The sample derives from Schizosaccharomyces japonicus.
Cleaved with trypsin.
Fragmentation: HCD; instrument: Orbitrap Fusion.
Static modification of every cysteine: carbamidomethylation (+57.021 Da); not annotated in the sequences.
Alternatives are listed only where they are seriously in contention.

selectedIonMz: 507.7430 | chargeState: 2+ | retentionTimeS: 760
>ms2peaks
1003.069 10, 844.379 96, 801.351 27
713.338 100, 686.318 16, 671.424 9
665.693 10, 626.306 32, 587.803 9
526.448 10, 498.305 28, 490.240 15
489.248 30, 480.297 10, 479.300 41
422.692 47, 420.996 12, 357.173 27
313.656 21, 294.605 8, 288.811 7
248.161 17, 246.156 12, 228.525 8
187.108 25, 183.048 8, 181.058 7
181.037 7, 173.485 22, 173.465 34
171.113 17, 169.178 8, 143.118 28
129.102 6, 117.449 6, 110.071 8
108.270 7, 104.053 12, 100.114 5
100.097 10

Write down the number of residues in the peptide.
The peptide is 9 residues long.

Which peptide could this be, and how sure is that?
{"GIMSHNEAR": 0.99}

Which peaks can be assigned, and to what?
| m/z | ion |
|---|---|
| 104.053 | M immonium |
| 110.071 | H immonium |
| 143.118 | a2 |
| 171.113 | b2 |
| 246.156 | y2 |
| 313.656 | y5++ |
| 357.173 | y6++ |
| 422.692 | y7++ |
| 489.248 | y4 |
| 626.306 | y5 |
| 713.338 | y6 |
| 844.379 | y7 |

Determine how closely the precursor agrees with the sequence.
+0.2 ppm, based on a calculated m/z of 507.7429.

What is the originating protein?
40S ribosomal protein S15a (rps22b, B6JY53), residues 109 to 117 (shared; other genes: 1).

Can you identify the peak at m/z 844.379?
Peak m/z 844.379 -> y7: the last 7 residues (MSHNEAR), charge 1+.

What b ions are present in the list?
b2.